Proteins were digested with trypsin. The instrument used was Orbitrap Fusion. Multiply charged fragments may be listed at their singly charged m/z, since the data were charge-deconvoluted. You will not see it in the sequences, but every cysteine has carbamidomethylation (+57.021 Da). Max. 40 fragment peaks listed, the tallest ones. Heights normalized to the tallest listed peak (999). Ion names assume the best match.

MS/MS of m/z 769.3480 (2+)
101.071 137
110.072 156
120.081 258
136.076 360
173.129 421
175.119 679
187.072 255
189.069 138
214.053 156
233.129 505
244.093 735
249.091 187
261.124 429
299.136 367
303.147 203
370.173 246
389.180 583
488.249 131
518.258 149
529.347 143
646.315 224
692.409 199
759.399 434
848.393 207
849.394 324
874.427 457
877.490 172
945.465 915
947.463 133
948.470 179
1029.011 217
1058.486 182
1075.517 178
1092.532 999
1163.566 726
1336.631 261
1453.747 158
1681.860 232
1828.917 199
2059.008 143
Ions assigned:
m/z 175.119: y1 +R
m/z 518.258: y4 +EVD
m/z 646.315: y5 +Q
m/z 759.399: y6 +L
m/z 874.427: y7 +D
m/z 945.465: y8 +A
m/z 1092.532: y9 +F
m/z 1163.566: y10 +A
m/z 187.072: b2 +GE
m/z 244.093: b3 +G
m/z 189.069: GM internal
m/z 101.071: immonium Q
m/z 120.081: immonium F
Putative IDs:
- GEGMAFADLQEVDR, almost certain, 99%
Formula: C64H100N18O24S
Calculated monoisotopic mass: 1536.6879 Da
Precursor mass error: -4.2 ppm
Explained intensity: 48%